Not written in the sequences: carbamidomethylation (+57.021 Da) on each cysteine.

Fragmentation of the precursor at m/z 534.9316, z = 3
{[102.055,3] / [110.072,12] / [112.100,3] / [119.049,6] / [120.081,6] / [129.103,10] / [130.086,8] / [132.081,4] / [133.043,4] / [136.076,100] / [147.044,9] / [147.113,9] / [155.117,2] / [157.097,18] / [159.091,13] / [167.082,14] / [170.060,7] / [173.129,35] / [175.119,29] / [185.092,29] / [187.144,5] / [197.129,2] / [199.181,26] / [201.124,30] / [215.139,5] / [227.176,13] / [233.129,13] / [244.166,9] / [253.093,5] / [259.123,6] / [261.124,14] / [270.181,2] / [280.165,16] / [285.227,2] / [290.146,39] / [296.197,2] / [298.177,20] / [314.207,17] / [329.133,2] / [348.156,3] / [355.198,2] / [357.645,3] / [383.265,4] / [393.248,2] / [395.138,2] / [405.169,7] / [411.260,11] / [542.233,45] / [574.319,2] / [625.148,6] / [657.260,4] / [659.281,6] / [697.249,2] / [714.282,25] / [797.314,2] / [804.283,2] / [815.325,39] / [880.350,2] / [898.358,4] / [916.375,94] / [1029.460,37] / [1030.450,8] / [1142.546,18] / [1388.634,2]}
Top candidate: YPSILITTGDHDDR (firm)
Calculated monoisotopic mass: 1601.7686 Da
Precursor error: +2.8 ppm
Matched intensity: 84%
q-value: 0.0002
Order taken from the database: Y1-P2
Peak labels:
| m/z | ion |
|---|---|
| 136.076 | immonium Y |
| 916.375 | y8 |
| 542.233 | y4 |
| 815.325 | y7 |
| 290.146 | y2 |
| 1029.460 | y9 |
| 173.129 | SI-28 internal |
| 201.124 | SI internal |
| 175.119 | y1 |
| 185.092 | PS internal |
| 199.181 | IL-28 internal |
| 714.282 | y6 |
| 298.177 | PSI internal |
| 157.097 | PS-28 internal |
| 1142.546 | y10 |
| 314.207 | SIL internal |
| 280.165 | PSI-18 internal |
| 167.082 | PS-18 internal |
| 261.124 | b2 |
| 227.176 | IL internal |
| 233.129 | a2 |
| 110.072 | immonium H |
| 411.260 | PSIL internal |
| 405.169 | y3 |
| 215.139 | IT internal |
| 187.144 | IT-28 internal |
| 253.093 | DH internal |
| 898.358 | y8-18 |
| 657.260 | y5 |
| 348.156 | b3 |
| 357.645 | y6^2 |
| 197.129 | IT-18 internal |
| 797.314 | y7-18 |
| 329.133 | y5^2 |
| 697.249 | y6-17 |
| 296.197 | SIL-18 internal |
| 574.319 | b5 |

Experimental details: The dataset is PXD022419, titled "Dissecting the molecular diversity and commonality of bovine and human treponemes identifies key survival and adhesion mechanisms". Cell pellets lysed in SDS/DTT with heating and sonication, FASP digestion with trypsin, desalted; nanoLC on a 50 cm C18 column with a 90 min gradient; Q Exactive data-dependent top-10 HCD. The sample: organism: Treponema pedis; material: cell pellet. Proteolytic enzyme: trypsin. Instrument = Q Exactive.